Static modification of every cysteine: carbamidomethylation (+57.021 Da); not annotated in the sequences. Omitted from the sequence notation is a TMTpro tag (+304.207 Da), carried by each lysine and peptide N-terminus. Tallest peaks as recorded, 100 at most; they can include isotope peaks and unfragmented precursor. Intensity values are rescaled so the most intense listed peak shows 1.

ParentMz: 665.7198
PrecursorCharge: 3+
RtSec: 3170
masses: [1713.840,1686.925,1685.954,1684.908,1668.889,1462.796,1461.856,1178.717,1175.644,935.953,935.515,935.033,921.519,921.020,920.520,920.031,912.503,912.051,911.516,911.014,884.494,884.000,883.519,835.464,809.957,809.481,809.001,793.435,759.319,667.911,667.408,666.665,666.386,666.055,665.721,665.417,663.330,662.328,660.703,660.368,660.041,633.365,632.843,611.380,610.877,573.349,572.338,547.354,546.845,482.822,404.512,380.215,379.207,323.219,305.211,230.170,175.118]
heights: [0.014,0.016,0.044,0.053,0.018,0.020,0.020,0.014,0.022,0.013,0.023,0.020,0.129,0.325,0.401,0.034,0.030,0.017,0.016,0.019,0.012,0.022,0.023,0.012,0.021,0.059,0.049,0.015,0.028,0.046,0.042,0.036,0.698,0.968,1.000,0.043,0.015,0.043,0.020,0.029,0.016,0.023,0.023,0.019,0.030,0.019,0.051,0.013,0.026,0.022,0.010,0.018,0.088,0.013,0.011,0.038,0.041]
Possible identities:
#1 NKLQQLPADFGR (99%)
Modified residues: only the fixed ones; Intensity explained: 63%; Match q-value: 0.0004; Source protein: Leucine-rich repeat-containing protein 59 (LRRC59, Q96AG4); Protein's organism: Homo sapiens; Stretches of unproven order: N1-L3, P7-D9, F10-G11
Fragment matches: y1 175.12; tag ion 305.21; y3 379.21; b3^2+ 482.82; b4^2+ 546.85; b5^2+ 610.88; b5^2+ 13C 611.38; parent-NH3^3+ 660.04; y6 662.33; y6 13C 663.33; parent^3+ 665.72; parent^3+ 13C 666.06; parent^3+ 13C2 666.39; b6^2+ 667.41; b6^2+ 13C 667.91; b11^2+ 911.01; b11^2+ 13C 911.52

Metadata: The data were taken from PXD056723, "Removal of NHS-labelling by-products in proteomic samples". Species listed for the study: Homo sapiens and Bos taurus. Recorded for this sample: strain: Expi293; material: cell line tryptic peptides; treatment: Tris quench. Proteolysis: trypsin. Acquired on Orbitrap Ascend with HCD.